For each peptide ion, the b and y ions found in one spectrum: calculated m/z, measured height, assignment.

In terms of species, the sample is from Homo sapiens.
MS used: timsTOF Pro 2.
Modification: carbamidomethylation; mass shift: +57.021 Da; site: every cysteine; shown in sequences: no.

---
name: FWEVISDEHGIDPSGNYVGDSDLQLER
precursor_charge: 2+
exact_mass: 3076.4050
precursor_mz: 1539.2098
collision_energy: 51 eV
mass_to_charge: [658.388,877.409,773.415,1143.510,1428.643,1649.777]
I: [100.0,89.6,67.2,53.5,50.0,48.3]
ion: ["y(5)","b(7)","y(6)","b(9)","b(12)","y(15)"]

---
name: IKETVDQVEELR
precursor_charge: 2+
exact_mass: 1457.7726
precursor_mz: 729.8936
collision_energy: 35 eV
mass_to_charge: [1088.558,773.415,371.229,888.442,987.511,546.288,1217.601,645.357,472.277,686.372,1345.696,417.246,1284.668,913.499,571.345,814.430,1171.584,242.186,1042.542]
I: [100.0,88.5,71.2,69.8,65.5,56.8,56.8,54.7,38.8,38.8,37.4,36.7,36.0,34.5,33.8,23.0,19.4,18.0,16.6]
ion: ["y(9)","y(6)","b(3)","y(7)","y(8)","y(4)","y(10)","y(5)","b(4)","b(6)","y(11)","y(3)","b(11)","b(8)","b(5)","b(7)","b(10)","b(2)","b(9)"]

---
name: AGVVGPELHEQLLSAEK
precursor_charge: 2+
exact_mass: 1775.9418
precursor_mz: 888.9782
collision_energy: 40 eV
mass_to_charge: [327.203,723.404,547.309,276.155,228.134,347.193,384.224,434.225,1393.732,1343.732,660.393,1054.553,917.494,788.451,860.462,481.277]
I: [100.0,89.1,83.2,81.2,79.2,72.3,58.4,49.5,44.6,39.6,36.6,24.8,23.8,11.9,10.9,9.9]
ion: ["b(4)","b(8)","y(5)","y(2)","b(3)","y(3)","b(5)","y(4)","y(12)","b(13)","y(6)","y(9)","y(8)","y(7)","b(9)","b(6)"]

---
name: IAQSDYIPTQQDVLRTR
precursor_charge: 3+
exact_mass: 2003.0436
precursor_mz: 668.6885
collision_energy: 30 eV
mass_to_charge: [910.469,846.439,802.923,607.336,745.410,313.187,945.987,915.473,678.309,515.246,791.393,400.219,663.878,1116.612,888.446,644.420,759.447]
I: [100.0,80.8,65.8,55.0,43.0,30.3,29.6,17.9,17.6,17.3,16.3,15.3,14.7,14.7,14.0,11.1,3.9]
ion: ["y(15) 2+","y(14) 2+","y(13) 2+","y(10) 2+","y(12) 2+","b(3)","y(16) 2+","b(16) 2+","b(6)","b(5)","b(7)","b(4)","y(11) 2+","y(9)","b(8)","y(5)","y(6)"]

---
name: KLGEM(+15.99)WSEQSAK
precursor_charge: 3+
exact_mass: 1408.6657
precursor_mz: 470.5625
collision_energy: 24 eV
mass_to_charge: [428.250,575.286,649.315,491.719,632.287,562.283,761.365,305.182,848.397,982.430,835.394,977.440]
I: [100.0,95.5,78.7,66.3,66.3,57.3,52.8,51.7,42.7,36.0,29.2,13.5]
ion: ["b(4)","b(5)","y(6)","y(8) 2+","b(11) 2+","y(5)","b(6)","y(3)","b(7)","y(8)","y(7)","b(8)"]

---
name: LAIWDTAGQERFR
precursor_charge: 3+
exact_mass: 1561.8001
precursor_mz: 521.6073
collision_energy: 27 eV
mass_to_charge: [633.305,689.847,540.265,725.365,607.331,482.752,484.292,478.288,792.411,1265.602,863.448,964.496]
I: [100.0,69.8,50.5,46.0,41.3,24.8,19.0,14.9,14.0,11.7,10.5,8.3]
ion: ["y(10) 2+","y(11) 2+","y(9) 2+","y(12) 2+","y(4)","y(8) 2+","b(4)","y(3)","y(6)","y(10)","y(7)","y(8)"]

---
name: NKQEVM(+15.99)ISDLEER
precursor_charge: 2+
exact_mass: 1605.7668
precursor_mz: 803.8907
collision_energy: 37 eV
mass_to_charge: [500.246,748.347,243.145,546.288,304.162,661.315,1061.493,859.434,1008.467,599.315,1236.578,861.431,1174.577,1364.636,1107.535,746.350]
I: [100.0,88.3,79.8,71.3,55.3,55.3,53.2,48.9,45.8,41.5,41.5,36.2,34.0,29.8,27.7,26.6]
ion: ["b(4)","y(6)","b(2)","y(4)","y(2)","y(5)","b(9)","b(7)","y(8)","b(5)","y(10)","y(7)","b(10)","y(11)","y(9)","b(6)"]

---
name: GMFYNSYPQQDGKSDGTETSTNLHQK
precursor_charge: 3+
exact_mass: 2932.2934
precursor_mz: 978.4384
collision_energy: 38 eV
mass_to_charge: [1161.036,1035.988,1218.057,928.485,859.403,639.357]
I: [100.0,96.1,83.3,79.5,57.7,47.4]
ion: ["y(21) 2+","y(19) 2+","y(22) 2+","y(8)","y(16) 2+","y(5)"]

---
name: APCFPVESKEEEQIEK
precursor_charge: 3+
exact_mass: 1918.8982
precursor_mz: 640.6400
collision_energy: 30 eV
mass_to_charge: [476.196,876.411,276.155,796.396,1016.487,329.128,924.938,517.298,722.862,904.426,801.360,1119.553,573.268,1531.673]
I: [100.0,93.5,88.0,84.8,72.8,70.7,64.1,63.0,62.0,55.4,41.3,41.3,27.2,22.8]
ion: ["b(4)","y(14) 2+","y(2)","y(13) 2+","b(9)","b(3)","y(15) 2+","y(4)","y(12) 2+","y(7)","b(7)","y(9)","b(10) 2+","b(13)"]

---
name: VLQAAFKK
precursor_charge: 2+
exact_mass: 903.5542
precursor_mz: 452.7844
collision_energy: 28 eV
mass_to_charge: [564.350,692.409,805.493,341.218,422.276,493.313,275.208,483.293,412.255,630.361]
I: [100.0,60.6,41.0,37.1,36.1,32.3,24.8,21.9,14.8,13.5]
ion: ["y(5)","y(6)","y(7)","b(3)","y(3)","y(4)","y(2)","b(5)","b(4)","b(6)"]

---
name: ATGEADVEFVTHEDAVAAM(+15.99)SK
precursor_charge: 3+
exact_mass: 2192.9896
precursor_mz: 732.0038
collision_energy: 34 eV
mass_to_charge: [775.861,1011.460,882.909,918.428,637.806,537.748,523.254,907.416,644.289,711.340,588.272,808.387,982.949,825.396,359.156,381.180,622.323,1175.536,751.326,1061.984,693.360,1120.516,1421.673,234.145,1074.488,920.400,545.220,430.193,937.430,452.217,1274.604]
I: [100.0,69.5,62.7,43.6,24.2,23.5,21.0,18.7,17.8,17.8,16.5,15.6,15.6,15.3,14.0,14.0,13.5,13.3,12.4,11.7,11.1,10.8,10.8,9.5,9.5,8.6,6.3,5.4,5.2,2.7,2.5]
ion: ["y(14) 2+","y(19) 2+","y(16) 2+","y(17) 2+","y(12) 2+","y(10) 2+","y(5)","b(18) 2+","b(7)","y(13) 2+","y(11) 2+","y(8)","y(18) 2+","y(15) 2+","b(4)","y(3)","y(6)","y(11)","b(14) 2+","y(20) 2+","y(7)","b(11)","y(13)","y(2)","y(10)","b(9)","b(6)","b(5)","y(9)","y(4)","y(12)"]

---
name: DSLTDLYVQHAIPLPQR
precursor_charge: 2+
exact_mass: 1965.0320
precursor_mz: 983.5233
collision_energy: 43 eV
mass_to_charge: [610.367,532.225,1059.606,400.230,931.547,808.372,907.441,1356.679,794.488,645.309,723.451,1243.595]
I: [100.0,82.4,73.6,57.1,57.1,56.1,50.5,43.9,38.5,25.3,25.3,24.2]
ion: ["y(5)","b(5)","y(9)","y(3)","y(8)","b(7)","b(8)","b(12)","y(7)","b(6)","y(6)","b(11)"]

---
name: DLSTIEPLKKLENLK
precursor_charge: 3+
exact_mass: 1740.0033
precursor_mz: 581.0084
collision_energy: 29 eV
mass_to_charge: [756.953,541.850,606.372,713.437,662.914,316.150,1082.693,1211.736,417.198,744.461,374.240,503.282,659.325,684.393,436.782,530.282,229.118,872.556,563.329,985.640,616.366,499.282]
I: [100.0,21.8,20.2,12.7,12.5,9.3,7.0,6.1,5.9,5.8,5.5,5.5,5.4,5.4,5.3,4.8,4.7,4.2,3.9,3.6,3.4,2.4]
ion: ["y(13) 2+","y(9) 2+","y(10) 2+","y(12) 2+","y(11) 2+","b(3)","y(9)","y(10)","b(4)","y(6)","y(3)","y(4)","b(6)","b(12) 2+","y(7) 2+","b(5)","b(2)","y(7)","b(10) 2+","y(8)","y(5)","b(9) 2+"]

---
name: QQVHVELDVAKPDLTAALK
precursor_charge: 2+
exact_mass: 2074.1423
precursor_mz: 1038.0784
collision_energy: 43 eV
mass_to_charge: [1126.683,721.363,1119.579,616.403,1048.542,1027.615,493.252,828.483,956.578,949.474,834.447,592.320,1483.837]
I: [100.0,83.6,80.6,77.6,70.2,67.2,64.2,64.2,55.2,41.8,35.8,34.3,34.3]
ion: ["y(11)","b(6)","b(10)","y(6)","b(9)","y(10)","b(4)","y(8)","y(9)","b(8)","b(7)","b(5)","y(14)"]